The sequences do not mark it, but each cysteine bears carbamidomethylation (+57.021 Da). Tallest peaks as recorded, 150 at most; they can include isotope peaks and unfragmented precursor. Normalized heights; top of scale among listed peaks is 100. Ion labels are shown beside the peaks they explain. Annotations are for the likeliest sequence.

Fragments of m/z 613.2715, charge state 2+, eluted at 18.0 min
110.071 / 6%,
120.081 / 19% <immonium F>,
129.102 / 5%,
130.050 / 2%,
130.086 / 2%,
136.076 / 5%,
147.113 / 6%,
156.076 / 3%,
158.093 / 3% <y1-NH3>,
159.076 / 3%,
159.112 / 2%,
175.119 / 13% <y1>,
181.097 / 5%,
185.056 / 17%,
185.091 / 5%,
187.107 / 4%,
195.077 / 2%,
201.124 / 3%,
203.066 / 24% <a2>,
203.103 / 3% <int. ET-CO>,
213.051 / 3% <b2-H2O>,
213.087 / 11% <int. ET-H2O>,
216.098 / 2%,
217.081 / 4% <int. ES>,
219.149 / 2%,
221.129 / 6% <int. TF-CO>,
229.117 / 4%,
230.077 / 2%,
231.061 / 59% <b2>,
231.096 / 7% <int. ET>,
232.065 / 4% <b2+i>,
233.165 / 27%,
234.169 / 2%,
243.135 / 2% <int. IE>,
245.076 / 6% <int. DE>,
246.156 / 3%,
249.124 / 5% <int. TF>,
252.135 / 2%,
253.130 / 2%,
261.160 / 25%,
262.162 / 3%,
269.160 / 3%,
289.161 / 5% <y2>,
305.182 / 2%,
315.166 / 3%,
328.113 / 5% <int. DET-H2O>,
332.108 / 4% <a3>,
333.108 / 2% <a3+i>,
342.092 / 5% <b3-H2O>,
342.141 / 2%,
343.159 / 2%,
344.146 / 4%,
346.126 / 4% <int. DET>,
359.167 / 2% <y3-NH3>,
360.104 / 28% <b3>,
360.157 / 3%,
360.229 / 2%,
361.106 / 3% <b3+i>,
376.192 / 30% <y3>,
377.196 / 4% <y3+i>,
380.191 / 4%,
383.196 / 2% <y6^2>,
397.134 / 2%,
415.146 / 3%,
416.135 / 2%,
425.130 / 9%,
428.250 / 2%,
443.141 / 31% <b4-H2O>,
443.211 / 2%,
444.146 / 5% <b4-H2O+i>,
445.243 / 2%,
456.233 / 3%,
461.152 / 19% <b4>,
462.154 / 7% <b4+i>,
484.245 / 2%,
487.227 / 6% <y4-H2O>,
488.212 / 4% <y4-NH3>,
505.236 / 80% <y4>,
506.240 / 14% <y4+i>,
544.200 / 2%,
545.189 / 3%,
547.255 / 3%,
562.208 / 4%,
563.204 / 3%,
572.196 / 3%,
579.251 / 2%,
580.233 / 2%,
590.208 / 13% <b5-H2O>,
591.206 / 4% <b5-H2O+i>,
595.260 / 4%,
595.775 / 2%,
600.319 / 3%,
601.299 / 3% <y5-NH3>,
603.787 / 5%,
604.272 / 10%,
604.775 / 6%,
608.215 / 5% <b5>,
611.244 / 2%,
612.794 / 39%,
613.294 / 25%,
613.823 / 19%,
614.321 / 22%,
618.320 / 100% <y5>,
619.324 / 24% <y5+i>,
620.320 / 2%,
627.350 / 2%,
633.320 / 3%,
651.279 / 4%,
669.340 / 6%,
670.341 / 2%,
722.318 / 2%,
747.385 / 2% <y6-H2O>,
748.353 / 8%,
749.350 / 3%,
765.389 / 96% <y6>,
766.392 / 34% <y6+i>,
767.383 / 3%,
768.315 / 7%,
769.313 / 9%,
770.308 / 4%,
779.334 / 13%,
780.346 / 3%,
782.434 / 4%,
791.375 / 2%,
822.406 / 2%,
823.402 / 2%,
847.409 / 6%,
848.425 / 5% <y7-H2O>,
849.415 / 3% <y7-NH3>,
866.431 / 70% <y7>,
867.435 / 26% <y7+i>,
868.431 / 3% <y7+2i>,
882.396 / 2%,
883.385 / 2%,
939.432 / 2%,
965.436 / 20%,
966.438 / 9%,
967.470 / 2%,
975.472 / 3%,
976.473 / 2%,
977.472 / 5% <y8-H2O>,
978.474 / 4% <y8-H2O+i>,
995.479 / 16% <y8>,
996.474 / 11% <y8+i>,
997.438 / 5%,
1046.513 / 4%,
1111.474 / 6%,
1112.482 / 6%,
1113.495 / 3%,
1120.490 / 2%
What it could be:
1) DDETFIESNR (very strong)
Modified residues: none
Chemical formula: C50H76N14O22
Error: +2.1 ppm
Explained intensity: 62%
Bonds covered: 8 of 9
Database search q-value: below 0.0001
Neutral mass: 1224.528 Da
Probably co-isolated: LFVSGACDASAK (2+, m/z 613.30): 147.113 (y1), 261.160 (b2), 305.182 (y3), 360.229 (b3), 651.279 (y6), 722.318 (y7), 779.334 (y8), 965.436 (y10)

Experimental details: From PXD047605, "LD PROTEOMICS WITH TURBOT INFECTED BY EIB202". The analysed material came from Scophthalmus maximus. Sample details: material: liver lipid droplets; time: 48 hours post-injection; treatment: PBS injection (control). The peptides come from proteins digested with trypsin. Measured on Q Exactive HF (HCD).